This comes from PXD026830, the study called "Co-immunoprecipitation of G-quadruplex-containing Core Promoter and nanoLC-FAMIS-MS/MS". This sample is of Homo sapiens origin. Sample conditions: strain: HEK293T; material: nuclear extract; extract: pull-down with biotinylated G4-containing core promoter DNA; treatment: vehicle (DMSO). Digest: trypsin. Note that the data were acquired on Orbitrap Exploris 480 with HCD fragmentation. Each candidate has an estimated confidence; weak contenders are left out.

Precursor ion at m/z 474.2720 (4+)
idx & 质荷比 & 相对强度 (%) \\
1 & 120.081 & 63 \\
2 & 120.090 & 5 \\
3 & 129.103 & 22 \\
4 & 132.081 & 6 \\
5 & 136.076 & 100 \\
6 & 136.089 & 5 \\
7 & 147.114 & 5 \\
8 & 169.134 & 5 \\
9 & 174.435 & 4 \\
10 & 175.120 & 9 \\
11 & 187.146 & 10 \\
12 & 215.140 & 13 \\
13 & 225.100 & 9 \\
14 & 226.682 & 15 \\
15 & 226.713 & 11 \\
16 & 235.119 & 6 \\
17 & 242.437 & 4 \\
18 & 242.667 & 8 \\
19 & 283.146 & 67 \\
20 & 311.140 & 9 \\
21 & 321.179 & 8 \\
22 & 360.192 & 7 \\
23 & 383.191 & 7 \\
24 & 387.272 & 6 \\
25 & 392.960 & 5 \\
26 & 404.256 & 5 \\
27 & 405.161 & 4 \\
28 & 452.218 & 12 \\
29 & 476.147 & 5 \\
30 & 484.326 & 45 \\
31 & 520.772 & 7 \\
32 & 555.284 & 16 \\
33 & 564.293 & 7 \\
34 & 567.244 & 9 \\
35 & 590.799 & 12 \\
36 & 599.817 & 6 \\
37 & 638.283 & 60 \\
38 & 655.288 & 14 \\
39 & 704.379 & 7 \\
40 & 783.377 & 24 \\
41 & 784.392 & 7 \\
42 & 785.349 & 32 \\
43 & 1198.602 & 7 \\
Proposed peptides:
* SHFTRPAGVSSAVIPVLR | very likely, 90%
Precursor mass error: +0.2 ppm; Bonds covered: 7 of 17; Organism: Homo sapiens; Residues whose order the peaks leave open: S1-H2, F3-S10, V13-I14, V16-L17
Annotated peaks: imm F at 120.081, y1 at 175.120, b2 at 225.100, y4 2+ at 242.667, y3 at 387.272, y4 at 484.326, b10 2+ at 520.772, b11-H2O 2+ at 555.284, b11 2+ at 564.293, b12-H2O 2+ at 590.799, b12 at 1198.602